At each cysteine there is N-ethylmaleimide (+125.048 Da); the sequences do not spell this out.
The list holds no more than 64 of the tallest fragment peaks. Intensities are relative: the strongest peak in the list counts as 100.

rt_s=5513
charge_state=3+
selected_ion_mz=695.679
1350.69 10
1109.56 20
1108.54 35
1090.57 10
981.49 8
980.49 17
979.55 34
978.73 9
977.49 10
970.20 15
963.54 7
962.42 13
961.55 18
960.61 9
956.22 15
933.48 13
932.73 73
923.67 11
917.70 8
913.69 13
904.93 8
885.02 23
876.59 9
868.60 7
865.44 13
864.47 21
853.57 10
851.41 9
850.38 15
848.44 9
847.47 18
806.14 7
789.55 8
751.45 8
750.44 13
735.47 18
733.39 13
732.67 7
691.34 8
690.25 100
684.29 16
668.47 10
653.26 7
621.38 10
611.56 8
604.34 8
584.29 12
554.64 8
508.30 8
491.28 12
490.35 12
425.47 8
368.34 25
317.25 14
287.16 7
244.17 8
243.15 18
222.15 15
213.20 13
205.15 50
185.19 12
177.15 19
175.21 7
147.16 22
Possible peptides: unidentified
Neutral mass: 2084.015 Da

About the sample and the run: The study's record names Homo sapiens and Mus musculus. Experimental condition: extract: in-gel tryptic digest. Peptides were produced with trypsin as the protease. Acquisition: HCD on Orbitrap Fusion Lumos. Fragments were measured at unit resolution, so match them within 0.5 m/z.